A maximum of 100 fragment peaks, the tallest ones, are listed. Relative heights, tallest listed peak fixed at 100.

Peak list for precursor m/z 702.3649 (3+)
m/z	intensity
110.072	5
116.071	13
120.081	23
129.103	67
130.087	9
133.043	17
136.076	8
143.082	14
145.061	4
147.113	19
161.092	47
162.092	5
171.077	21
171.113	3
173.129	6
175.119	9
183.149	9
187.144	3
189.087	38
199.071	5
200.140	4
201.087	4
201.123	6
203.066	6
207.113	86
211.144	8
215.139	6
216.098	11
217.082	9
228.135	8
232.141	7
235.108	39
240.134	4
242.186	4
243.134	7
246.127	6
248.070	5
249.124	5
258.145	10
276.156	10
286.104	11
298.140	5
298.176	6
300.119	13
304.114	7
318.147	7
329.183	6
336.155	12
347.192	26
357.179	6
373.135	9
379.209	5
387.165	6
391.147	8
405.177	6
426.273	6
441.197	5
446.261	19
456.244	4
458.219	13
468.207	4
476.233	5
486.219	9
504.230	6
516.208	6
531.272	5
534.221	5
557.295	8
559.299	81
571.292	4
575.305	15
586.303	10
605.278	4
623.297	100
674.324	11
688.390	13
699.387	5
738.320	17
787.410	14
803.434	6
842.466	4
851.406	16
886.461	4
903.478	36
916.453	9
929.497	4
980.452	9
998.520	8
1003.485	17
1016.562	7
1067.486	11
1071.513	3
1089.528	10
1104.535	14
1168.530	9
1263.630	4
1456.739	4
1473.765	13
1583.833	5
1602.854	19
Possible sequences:
1) TSDSIKPLSC[Carbamidomethyl]ITNLEVAEK, probability 99%
Theoretical neutral mass: 2104.0722 Da; Mass error: +0.3 ppm; Share of listed intensity explained: 40%; Backbone bonds with an ion: 15 of 18; Order taken from the database: T1-S2, P7-L8, T12-N13
Peak annotations: y1-H2O = 129.103 | y1-NH3 = 130.087 | immonium C(cam) = 133.043 | y1 = 147.113 | a2 = 161.092 | a2 iso1 = 162.092 | b2-H2O = 171.077 | b2 = 189.087 | y2-H2O = 258.145 | y2 = 276.156 | b3-H2O = 286.104 | int(PLS) = 298.176 | b3 = 304.114 | y3-H2O = 329.183 | y3 = 347.192 | int(NLE) = 357.179 | b4-H2O = 373.135 | b4 = 391.147 | int(SIKP) = 426.273 | y4 = 446.261 | b9-H2O++ = 456.244 | int(TNLE) = 458.219 | a5 = 476.233 | b5-H2O = 486.219 | b5 = 504.230 | y5-H2O = 557.295 | int(PLSC[Carbamidomethyl]I) = 571.292 | y5 = 575.305 | y6 = 688.390 | b8 = 842.466 | y8-NH3 = 886.461 | y8 = 903.478 | b9 = 929.497 | y9 = 1016.562 | b10-H2O = 1071.513 | b10 = 1089.528 | y11 = 1263.630 | y13-NH3 = 1456.739 | y13 = 1473.765 | y14-H2O = 1583.833

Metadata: The study's record names Spodoptera frugiperda and Trichoplusia ni. The sample: strain: Sf21; material: cells; extract: tryptic peptides, high pH reversed-phase prefractionated; method: MaxQuant Andromeda peak list, HCD FTMS. The protease used was trypsin. Multiply charged fragments may be listed at their singly charged m/z, since the data were charge-deconvoluted.